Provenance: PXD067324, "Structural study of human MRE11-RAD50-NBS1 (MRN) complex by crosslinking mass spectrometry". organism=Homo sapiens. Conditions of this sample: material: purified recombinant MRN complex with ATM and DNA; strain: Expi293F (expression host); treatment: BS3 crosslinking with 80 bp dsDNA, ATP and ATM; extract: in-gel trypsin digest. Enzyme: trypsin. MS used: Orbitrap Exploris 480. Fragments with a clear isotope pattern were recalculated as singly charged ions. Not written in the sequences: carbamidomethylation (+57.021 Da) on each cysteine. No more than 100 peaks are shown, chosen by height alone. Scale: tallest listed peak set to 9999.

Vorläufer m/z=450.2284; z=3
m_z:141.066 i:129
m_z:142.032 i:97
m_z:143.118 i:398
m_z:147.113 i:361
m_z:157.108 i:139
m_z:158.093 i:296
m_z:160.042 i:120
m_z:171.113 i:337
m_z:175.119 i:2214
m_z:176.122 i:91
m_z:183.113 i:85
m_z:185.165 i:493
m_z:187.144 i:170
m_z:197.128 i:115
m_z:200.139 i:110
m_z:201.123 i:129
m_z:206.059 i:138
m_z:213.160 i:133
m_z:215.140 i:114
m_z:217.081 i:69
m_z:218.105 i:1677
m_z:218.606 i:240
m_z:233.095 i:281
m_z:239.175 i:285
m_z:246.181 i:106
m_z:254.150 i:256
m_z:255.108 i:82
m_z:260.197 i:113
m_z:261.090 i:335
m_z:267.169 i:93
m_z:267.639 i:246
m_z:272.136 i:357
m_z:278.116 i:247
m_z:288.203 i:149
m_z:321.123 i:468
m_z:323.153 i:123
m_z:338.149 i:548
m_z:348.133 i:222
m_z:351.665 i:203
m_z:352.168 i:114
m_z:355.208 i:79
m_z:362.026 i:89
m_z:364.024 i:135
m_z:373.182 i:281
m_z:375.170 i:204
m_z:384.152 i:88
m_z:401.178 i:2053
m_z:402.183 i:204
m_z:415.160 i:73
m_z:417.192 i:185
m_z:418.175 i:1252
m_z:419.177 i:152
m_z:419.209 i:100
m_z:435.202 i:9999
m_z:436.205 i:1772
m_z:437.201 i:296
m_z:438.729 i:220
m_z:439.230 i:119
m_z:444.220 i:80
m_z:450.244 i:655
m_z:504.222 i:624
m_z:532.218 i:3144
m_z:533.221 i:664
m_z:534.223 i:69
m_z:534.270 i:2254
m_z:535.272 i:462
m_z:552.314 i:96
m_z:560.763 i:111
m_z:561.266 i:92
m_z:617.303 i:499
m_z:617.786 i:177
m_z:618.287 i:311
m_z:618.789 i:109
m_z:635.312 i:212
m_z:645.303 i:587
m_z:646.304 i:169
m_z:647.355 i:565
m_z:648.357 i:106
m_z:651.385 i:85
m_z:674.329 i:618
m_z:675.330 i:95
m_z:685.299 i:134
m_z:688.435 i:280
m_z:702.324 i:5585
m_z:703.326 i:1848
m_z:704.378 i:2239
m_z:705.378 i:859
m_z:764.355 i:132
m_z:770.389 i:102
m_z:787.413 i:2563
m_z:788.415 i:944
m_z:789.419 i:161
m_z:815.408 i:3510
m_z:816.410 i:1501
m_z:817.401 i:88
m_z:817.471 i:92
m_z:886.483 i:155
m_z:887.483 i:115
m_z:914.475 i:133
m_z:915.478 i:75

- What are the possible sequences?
    RDEMLGLVPM[Dioxidation]R [good, 90%]

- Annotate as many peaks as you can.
  y_1 at 175.119 | y_2 at 338.149 | y_3 at 435.202 | y_3²⁺ at 218.105 | y_4 at 534.270 | y_4²⁺ at 267.639 | y_5 at 647.355 | y_6 at 704.378 | b_2 at 272.136 | b_3 at 401.178 | b_4 at 532.218 | b_5 at 645.303 | b_5²⁺ at 323.153 | b_6 at 702.324 | b_6²⁺ at 351.665 | b_7 at 815.408 | b_8 at 914.475 | y_1-H2O at 157.108 | y_1-NH3 at 158.093 | y_2-NH3 at 321.123 | y_3-H2O at 417.192 | y_3-NH3 at 418.175 | b_2-NH3 at 255.108 | b_3-NH3 at 384.152 | b_6-NH3 at 685.299 | a_3 at 373.182 | a_4 at 504.222 | a_6 at 674.329 | a_7 at 787.413 | a_8 at 886.483 | internal-LG-CO at 143.118 | internal-LG at 171.113 | internal-LV-CO at 185.165 | internal-VP at 197.128 | internal-LV at 213.160 | internal-EM-CO at 233.095 | internal-EM at 261.090 | y_1 M+1 at 176.122 | y_3²⁺ M+1 at 218.606 | b_6²⁺ M+1 at 352.168 | b_3 M+1 at 402.183 | y_3-NH3 M+1 at 419.177 | y_3 M+1 at 436.205 | b_4 M+1 at 533.221 | b_4 M+2 at 534.223 | y_4 M+1 at 535.272 | b_5 M+1 at 646.304 | y_5 M+1 at 648.357 | a_6 M+1 at 675.330 | b_6 M+1 at 703.326 | y_6 M+1 at 705.378 | a_7 M+1 at 788.415 | a_7 M+2 at 789.419 | b_7 M+1 at 816.410 | a_8 M+1 at 887.483 | b_8 M+1 at 915.478